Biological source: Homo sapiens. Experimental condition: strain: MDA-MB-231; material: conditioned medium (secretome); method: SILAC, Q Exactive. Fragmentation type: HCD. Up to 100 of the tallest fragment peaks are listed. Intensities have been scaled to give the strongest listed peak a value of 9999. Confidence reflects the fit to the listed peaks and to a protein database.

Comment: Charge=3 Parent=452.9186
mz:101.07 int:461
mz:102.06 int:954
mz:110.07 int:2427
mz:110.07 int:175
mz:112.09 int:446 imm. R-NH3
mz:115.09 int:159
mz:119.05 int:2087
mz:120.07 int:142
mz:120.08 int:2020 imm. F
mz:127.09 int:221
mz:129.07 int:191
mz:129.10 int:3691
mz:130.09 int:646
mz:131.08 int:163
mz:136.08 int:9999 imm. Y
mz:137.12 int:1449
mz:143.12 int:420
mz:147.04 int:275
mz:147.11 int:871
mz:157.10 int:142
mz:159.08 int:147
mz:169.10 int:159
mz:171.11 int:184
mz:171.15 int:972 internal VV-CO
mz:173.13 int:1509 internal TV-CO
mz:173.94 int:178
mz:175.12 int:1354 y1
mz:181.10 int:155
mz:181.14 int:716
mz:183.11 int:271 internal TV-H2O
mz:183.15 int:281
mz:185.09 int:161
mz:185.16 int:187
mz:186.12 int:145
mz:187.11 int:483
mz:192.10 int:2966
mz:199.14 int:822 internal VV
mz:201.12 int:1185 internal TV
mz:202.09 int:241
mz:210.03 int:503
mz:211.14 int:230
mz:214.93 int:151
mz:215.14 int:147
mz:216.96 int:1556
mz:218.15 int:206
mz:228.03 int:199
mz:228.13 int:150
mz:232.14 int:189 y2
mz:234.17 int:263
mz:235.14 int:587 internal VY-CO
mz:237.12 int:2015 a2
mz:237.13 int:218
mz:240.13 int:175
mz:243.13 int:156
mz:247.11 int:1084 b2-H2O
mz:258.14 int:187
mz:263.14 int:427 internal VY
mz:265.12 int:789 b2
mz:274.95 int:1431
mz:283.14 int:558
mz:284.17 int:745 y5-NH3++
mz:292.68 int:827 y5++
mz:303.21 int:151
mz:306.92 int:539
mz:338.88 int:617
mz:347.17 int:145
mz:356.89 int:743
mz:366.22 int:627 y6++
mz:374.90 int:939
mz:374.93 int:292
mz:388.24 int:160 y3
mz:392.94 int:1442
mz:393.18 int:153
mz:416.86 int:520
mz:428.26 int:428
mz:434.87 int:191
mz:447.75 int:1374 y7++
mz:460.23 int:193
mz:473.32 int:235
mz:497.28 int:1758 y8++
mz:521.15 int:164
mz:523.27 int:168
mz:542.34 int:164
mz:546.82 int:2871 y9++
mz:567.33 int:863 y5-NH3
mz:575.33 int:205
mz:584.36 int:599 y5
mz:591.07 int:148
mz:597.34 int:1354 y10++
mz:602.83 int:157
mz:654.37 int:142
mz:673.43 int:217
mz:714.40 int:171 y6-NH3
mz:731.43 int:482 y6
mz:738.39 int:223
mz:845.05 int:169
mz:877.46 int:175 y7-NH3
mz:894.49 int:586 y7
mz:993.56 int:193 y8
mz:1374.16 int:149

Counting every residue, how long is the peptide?
11 amino acid residues.

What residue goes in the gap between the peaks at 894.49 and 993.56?
Between the peaks lies a gap of 99.07, matching valine (V), for which the residue mass is 99.07.

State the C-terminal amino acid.
Arginine, symbol R.

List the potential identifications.
YTVVYFPVRGR
Estimated confidence: 0.99

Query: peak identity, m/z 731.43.
At m/z 731.43: y6, corresponding to the last 6 residues (FPVRGR), charge 1+.

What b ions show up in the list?
b2.

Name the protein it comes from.
Glutathione S-transferase P (GSTP1, P09211), residues 4 to 14.

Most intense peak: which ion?
m/z 136.08 = imm. Y; the immonium ion of tyrosine.